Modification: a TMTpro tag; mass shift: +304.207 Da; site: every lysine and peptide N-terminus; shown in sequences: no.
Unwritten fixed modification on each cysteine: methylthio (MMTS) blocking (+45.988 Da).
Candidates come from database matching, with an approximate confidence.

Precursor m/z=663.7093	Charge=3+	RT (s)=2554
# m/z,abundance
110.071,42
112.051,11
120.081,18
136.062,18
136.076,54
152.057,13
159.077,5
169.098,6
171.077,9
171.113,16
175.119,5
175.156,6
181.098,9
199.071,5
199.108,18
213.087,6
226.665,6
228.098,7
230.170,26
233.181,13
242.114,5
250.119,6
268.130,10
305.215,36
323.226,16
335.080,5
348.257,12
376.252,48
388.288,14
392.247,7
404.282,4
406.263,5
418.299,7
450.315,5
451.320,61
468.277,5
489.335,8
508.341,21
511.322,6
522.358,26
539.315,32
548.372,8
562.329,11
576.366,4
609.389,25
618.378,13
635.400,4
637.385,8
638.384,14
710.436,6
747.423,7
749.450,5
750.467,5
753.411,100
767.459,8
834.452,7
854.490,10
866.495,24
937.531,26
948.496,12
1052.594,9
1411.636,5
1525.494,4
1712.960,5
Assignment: AYVDLAPTSGTSAK, 0.99
PTMs: only the fixed ones | Calculated monoisotopic mass: 1988.1076 Da | Precursor error: -0.7 ppm | Protein match: Peroxisomal multifunctional enzyme type 2 (HSD17B4, P51659) | Residues: 601-614 | Taxon: Homo sapiens | Termini: one end was not made by the enzyme | Order taken from the database: P7-T8
Matched peaks:
immonium Y	136.08
int. GT	159.08
int. AP	169.10
int. PT-CO	171.11
int. PT-H2O	181.10
int. PT	199.11
whole tag	305.22
a1	348.26
b1	376.25
y1	451.32
a2	511.32
y2	522.36
b2	539.32
y3	609.39
b3	638.38
y4	710.44
y5-H2O	749.45
b4	753.41
y5	767.46
y6	854.49
b5	866.50
b6	937.53
y8	1052.59

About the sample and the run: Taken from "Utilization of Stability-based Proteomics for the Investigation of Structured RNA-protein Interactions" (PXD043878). Source organism: Homo sapiens. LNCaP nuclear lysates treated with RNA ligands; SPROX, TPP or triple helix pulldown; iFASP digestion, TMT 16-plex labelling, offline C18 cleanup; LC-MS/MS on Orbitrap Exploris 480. enzyme=trypsin. Acquired on Orbitrap Exploris 480 with HCD.